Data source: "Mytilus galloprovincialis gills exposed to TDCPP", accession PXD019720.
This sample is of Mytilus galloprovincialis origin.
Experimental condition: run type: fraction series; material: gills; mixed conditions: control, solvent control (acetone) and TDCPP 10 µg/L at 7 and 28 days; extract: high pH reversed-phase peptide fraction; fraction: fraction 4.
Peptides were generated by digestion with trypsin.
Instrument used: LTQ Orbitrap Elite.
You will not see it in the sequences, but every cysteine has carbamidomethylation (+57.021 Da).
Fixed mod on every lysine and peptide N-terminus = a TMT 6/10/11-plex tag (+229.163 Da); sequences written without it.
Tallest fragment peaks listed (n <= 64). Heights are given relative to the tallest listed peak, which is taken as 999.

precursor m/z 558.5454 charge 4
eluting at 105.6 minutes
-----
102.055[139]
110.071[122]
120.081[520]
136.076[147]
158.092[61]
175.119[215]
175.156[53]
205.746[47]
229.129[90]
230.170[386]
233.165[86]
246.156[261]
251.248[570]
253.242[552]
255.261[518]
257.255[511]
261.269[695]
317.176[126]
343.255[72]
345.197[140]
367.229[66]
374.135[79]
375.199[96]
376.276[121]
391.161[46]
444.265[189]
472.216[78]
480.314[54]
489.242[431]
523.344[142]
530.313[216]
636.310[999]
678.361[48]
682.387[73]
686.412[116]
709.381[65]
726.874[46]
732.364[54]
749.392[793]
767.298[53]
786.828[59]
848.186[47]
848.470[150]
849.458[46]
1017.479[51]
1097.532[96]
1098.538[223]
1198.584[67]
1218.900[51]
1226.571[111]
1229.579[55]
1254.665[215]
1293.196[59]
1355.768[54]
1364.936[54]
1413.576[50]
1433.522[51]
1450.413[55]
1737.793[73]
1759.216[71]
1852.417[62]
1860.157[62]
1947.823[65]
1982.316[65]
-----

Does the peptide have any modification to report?
No, nothing to report.

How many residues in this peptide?
Residue count: 14.

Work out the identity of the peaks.
- y1 +R, 175.119
- y2 +A, 246.156
- y3 +E, 375.199
- y4 +N, 489.242
- y5 +F, 636.310
- y6 +L, 749.392
- y7 +V, 848.470
- b1 +H, 367.229
- b6, 1254.665
- y1-NH3, 158.092
- y2-NH3, 229.129
- y4-NH3, 472.216
- y6-NH3, 732.364
- internal FNE, 391.161
- imm(E), 102.055
- imm(H), 110.071
- imm(F), 120.081
- tag ion, 230.170

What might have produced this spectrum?
HKDWNDEVLFNEAR
Reliability: 99%
Alternatives: none in contention

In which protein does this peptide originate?
NAD(P)H oxidase (H2O2-forming) (MGAL_10B090349, A0A8B6GX76), residues 268 to 281.